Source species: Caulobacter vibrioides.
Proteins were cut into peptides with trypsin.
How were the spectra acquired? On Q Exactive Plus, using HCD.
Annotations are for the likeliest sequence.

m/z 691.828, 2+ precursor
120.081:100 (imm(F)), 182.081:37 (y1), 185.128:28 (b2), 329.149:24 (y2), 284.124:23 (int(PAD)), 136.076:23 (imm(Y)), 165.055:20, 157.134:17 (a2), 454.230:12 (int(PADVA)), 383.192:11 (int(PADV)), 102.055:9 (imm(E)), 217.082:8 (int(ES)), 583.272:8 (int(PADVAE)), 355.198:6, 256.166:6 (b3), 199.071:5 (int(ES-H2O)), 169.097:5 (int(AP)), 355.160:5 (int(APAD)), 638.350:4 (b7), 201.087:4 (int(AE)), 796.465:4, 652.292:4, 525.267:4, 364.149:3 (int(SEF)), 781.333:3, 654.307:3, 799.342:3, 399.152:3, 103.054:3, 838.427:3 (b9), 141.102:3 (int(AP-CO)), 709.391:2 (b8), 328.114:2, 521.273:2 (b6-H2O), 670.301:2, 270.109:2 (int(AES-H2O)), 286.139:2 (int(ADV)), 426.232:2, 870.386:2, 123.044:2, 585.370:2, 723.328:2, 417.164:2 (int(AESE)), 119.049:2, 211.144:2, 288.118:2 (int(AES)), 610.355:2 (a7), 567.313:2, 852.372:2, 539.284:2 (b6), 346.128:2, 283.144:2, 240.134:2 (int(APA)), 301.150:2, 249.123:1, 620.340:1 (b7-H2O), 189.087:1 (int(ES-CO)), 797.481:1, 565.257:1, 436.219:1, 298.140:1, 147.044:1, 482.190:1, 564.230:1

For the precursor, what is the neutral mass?
Using (m/z − 1.00728) × 2, the mass is 1381.641 Da.

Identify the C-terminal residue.
Tyrosine, symbol Y.

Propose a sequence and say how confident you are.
{"ALAPADVAESEFY": "99%"}